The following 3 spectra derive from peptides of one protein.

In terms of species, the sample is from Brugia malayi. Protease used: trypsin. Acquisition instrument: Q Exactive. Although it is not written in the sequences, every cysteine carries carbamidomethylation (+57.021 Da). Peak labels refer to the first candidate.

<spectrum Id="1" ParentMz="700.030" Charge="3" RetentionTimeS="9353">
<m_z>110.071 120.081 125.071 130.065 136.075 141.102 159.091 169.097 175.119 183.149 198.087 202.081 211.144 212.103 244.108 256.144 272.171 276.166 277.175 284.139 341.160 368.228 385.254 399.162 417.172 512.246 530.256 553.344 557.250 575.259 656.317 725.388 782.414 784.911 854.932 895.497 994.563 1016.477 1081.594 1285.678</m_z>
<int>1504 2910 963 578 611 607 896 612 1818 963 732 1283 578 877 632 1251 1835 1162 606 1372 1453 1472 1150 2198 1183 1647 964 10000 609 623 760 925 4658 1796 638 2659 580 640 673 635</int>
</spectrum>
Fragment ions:
y5: 553.344
y8: 782.414
imm. F: 120.081
y9: 895.497
b4-H2O: 399.162
y1: 175.119
y15²⁺: 784.911
b5-H2O: 512.246
y3-NH3: 368.228
internal PWG: 341.160
internal PW: 284.139
b2: 202.081
internal PW-CO: 256.144
b4: 417.172
y3: 385.254
b5: 530.256
internal IP-CO: 183.149
y7: 725.388
imm. W: 159.091
y11: 1081.594
y13: 1285.678
internal WG: 244.108
internal PWGFS: 575.259
internal PA: 169.097
internal PA-CO: 141.102
y5²⁺: 277.175
y10: 994.563
internal IP: 211.144
Potential peptides:
1. SNNTIPWGFSVIGGDPAPIR - confident

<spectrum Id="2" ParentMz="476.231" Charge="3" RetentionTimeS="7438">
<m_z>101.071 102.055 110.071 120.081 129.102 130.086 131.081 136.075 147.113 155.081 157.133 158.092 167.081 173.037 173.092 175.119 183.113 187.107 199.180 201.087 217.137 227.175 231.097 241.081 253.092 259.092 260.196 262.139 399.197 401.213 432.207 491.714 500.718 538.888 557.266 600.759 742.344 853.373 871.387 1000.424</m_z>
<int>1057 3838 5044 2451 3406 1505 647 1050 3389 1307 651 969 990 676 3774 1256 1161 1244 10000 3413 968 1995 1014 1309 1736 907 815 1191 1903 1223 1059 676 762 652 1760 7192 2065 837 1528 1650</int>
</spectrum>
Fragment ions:
a2: 199.180
y11²⁺: 600.759
imm. H: 110.071
imm. E: 102.055
internal AE-CO: 173.092
internal AE: 201.087
y1-H2O: 129.102
y1: 147.113
y7: 742.344
b2: 227.175
y3: 399.197
y5: 557.266
internal HD: 253.092
y9: 1000.424
y8: 871.387
y1-NH3: 130.086
internal EE-H2O: 241.081
y2: 262.139
imm. Q: 101.071
internal EE-CO: 231.097
internal EE: 259.092
y8-H2O: 853.373
y9²⁺: 500.718
y9-H2O²⁺: 491.714
Potential peptides:
1. LIAEEEGQSAHDK - confident

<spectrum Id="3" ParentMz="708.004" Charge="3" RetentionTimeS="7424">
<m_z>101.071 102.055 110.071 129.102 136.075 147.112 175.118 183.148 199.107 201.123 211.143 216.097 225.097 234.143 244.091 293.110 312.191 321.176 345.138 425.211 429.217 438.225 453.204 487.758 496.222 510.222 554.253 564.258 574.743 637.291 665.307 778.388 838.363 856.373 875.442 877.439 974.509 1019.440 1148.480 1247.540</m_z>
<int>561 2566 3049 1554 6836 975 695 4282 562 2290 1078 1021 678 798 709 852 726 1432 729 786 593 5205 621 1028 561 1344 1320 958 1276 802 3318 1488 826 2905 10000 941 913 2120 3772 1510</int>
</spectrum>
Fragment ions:
y8: 875.442
imm. Y: 136.075
y8²⁺: 438.225
internal PI-CO: 183.148
b10: 1148.480
y6: 665.307
imm. H: 110.071
b8: 856.373
imm. E: 102.055
a2: 201.123
b9: 1019.440
y1-H2O: 129.102
b11: 1247.540
y7: 778.388
y3: 321.176
b9²⁺: 510.222
b5: 554.253
b10²⁺: 574.743
internal PI: 211.143
y9²⁺: 487.758
internal TN: 216.097
y1: 147.112
y5: 564.258
y9: 974.509
internal YE: 293.110
b8-H2O: 838.363
b6-H2O: 637.291
y2: 234.143
a4: 425.211
internal TNE: 345.138
internal PIT: 312.191
internal NE: 244.091
internal SH: 225.097
b4: 453.204
y8-H2O²⁺: 429.217
Potential peptides:
1. DISHTTSNYEVPITNESSK - confident

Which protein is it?
Bm7673 (Bm7673, A0A0K0JTD0).

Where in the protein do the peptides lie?
SNNTIPWGFSVIGGDPAPIR (13-32), DISHTTSNYEVPITNESSK (126-144), LIAEEEGQSAHDK (363-375).

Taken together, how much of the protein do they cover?
Coverage: 52 of 396 residues, 13%.